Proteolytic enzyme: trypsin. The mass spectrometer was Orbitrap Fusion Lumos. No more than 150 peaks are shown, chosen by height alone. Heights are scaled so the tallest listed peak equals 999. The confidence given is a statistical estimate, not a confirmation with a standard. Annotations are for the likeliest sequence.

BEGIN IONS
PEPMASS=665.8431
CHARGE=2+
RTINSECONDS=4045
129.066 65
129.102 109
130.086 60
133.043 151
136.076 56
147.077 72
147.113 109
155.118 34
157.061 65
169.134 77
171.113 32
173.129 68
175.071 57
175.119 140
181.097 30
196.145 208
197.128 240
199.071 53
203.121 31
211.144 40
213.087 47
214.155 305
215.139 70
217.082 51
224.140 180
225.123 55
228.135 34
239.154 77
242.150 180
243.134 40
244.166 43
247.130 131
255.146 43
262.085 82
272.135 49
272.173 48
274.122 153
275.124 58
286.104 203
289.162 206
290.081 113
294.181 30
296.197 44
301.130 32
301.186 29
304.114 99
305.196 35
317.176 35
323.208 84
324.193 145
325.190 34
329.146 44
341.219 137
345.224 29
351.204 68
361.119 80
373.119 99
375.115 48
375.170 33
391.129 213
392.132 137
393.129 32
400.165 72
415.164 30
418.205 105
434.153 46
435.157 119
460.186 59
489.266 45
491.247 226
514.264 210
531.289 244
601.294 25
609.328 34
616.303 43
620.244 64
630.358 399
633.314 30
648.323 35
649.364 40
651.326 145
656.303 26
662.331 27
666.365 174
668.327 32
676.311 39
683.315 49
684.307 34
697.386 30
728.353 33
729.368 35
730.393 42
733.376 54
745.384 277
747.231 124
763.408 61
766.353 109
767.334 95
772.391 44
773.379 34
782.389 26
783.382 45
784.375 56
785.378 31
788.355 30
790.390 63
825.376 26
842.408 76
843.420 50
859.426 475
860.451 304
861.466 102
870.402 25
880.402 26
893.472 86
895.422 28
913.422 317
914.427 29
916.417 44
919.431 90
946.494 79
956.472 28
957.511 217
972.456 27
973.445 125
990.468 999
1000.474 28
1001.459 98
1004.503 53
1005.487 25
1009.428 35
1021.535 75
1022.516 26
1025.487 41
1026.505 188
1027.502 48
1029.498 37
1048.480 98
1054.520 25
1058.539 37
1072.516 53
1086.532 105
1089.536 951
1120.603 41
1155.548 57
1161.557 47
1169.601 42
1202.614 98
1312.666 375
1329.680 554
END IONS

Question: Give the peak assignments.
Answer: 175.119 y1, 289.162 y2, 418.205 y3, 531.289 y4, 630.358 y5, 745.384 y6, 859.426 y7, 990.468 y8, 1089.536 y9, 1202.614 y10, 242.150 b2, 341.219 b3, 272.135 y2-17, 514.264 y4-17, 728.353 y6-17, 842.408 y7-17, 972.456 y8-18, 973.445 y8-17, 1072.516 y9-17, 224.140 b2-18, 225.123 b2-17, 323.208 b3-18, 324.193 b3-17, 683.315 b6-18, 684.307 b6-17, 782.389 b7-18, 214.155 a2, 215.139 int(IE-28), 243.134 int(IE), 329.146 int(NDV), 361.119 int(MND), 460.186 int(VMND)

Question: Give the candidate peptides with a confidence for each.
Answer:
1. QLVMNDVIENR (prob. 0.99)
Likely co-fragmented peptide: SSELFDHYGFK (2+, m/z 665.31): 147.113 y1, 175.071 b2, 294.181 y2, 304.114 b3, 351.204 y3, 651.326 y5, 766.353 y6, 913.422 y7, 1026.505 y8, 1155.548 y9